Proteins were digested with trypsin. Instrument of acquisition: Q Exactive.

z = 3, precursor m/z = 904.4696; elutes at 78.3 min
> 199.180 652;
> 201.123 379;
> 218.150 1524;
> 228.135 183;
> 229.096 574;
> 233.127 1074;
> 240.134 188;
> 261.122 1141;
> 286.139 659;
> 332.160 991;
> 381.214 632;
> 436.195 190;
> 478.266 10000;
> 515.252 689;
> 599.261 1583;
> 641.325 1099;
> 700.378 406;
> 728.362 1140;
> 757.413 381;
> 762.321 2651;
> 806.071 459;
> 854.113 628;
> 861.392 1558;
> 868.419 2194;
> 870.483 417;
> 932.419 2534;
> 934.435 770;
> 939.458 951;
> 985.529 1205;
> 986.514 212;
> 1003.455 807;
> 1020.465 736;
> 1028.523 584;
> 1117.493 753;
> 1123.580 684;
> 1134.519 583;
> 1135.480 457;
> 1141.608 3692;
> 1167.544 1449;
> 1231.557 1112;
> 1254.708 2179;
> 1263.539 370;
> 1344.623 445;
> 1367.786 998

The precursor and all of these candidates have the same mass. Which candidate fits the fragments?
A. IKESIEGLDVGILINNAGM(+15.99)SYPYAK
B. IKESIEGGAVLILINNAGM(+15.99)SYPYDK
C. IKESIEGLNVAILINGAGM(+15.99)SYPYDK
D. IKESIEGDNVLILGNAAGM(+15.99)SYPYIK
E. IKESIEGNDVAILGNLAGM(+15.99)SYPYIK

The answer is A. b and y ions matched to peaks: 17 for A, 2 for B, 3 for C, 2 for D and 2 for E.

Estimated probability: 99%
Peak assignments: 201.123: y2-NH3, 218.150: y2, 228.135: internal IN, 229.096: internal NN, 233.127: internal YP-CO, 261.122: internal YP, 286.139: internal GLD, 332.160: internal PYA, 381.214: y3, 478.266: y4, 641.325: y5, 700.378: b6, 728.362: y6, 757.413: b7, 868.419: y8-CH4SO, 870.483: b8, 932.419: y8, 939.458: y9-CH4SO, 985.529: b9, 1003.455: y9, 1117.493: y10, 1123.580: b11-H2O, 1141.608: b11, 1167.544: y11-CH4SO, 1231.557: y11, 1254.708: b12, 1344.623: y12, 1367.786: b13